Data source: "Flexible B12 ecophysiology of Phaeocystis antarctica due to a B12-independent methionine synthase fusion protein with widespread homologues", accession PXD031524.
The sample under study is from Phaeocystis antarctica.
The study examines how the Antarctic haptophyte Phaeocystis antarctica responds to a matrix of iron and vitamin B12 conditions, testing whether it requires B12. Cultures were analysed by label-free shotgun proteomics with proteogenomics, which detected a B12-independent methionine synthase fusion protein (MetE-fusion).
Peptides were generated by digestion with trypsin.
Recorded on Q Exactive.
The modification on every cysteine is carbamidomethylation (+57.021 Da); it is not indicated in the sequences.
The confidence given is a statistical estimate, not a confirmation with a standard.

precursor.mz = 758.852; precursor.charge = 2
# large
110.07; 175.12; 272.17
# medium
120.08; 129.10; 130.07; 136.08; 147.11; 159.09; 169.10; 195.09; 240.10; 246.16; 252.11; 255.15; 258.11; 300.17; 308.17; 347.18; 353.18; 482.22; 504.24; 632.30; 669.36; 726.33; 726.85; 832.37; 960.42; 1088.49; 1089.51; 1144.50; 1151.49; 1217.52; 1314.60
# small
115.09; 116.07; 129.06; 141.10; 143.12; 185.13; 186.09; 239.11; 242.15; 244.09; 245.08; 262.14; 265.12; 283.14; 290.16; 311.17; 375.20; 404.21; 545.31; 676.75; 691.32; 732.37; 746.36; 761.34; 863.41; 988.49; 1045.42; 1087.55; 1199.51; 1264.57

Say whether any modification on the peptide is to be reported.
Negative.

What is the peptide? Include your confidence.
WLEQQAEQEEAR - secure, 99%

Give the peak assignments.
175.12 y(1), 246.16 y(2), 375.20 y(3), 504.24 y(4), 632.30 y(5), 761.34 y(6), 832.37 y(7), 960.42 y(8), 1088.49 y(9), 1217.52 y(10), 300.17 b(2), 1199.51 y(10)-H2O, 272.17 a(2), 159.09 immonium W

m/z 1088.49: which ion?
Peak at m/z 1088.49, assigned y(9): the last 9 residues (QQAEQEEAR), charge 1+.